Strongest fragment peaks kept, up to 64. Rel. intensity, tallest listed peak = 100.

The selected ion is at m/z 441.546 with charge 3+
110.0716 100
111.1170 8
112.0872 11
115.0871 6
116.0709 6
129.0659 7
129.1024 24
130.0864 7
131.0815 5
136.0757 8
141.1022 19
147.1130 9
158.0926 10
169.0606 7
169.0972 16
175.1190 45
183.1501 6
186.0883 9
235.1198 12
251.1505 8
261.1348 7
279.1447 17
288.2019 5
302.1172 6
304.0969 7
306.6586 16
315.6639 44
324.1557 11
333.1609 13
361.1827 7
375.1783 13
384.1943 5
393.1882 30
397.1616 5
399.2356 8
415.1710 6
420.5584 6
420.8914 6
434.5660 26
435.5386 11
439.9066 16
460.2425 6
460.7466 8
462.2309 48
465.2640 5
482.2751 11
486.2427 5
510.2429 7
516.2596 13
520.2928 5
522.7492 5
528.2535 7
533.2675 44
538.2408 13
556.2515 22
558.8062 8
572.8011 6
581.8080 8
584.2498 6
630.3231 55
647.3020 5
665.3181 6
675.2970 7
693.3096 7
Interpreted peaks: 110.0716 = H immonium, 630.3231 = y6, 462.2309 = y4, 175.1190 = y1, 533.2675 = y5, 315.6639 = y6 2+, 393.1882 = b3, 556.2515 = b4, 141.1022 = int PA-CO, 279.1447 = b2, 306.6586 = y6-H2O 2+, 169.0972 = int PA, 538.2408 = b4-H2O, 375.1783 = b3-H2O, 235.1198 = int HP, 112.0872 = R-NH3 immonium, 435.5386 = precursor-H2O 3+, 158.0926 = y1-NH3, 136.0757 = Y immonium, 251.1505 = a2, 693.3096 = b5, 261.1348 = b2-H2O, 510.2429 = b9 2+, 361.1827 = y3, 528.2535 = a4, 675.2970 = b5-H2O, 665.3181 = a5, 415.1710 = int HNY, 522.7492 = y9 2+, 384.1943 = y7 2+
Assignment: (fo)-IHNYHPATGER 0.90
Mods: formylation on the N-terminus; Molecular formula: C57H83N19O18; Calculated monoisotopic mass: 1321.6163 Da; Bond coverage: 9 of 10; Source protein: D-xylonolactone lactonase (xylC, Q9A9Z1); Location: 36-46

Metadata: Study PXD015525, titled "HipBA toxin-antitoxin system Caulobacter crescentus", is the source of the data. The biological source of the sample is Caulobacter vibrioides NA1000. Sample conditions: strain: NA1000; material: cells; genotype: wild type; time: exponential phase; medium: PYE; extract: SCX fraction, IMAC phosphopeptide enrichment. Proteins were cut into peptides with trypsin. Fragmentation by HCD; spectra measured on Q Exactive.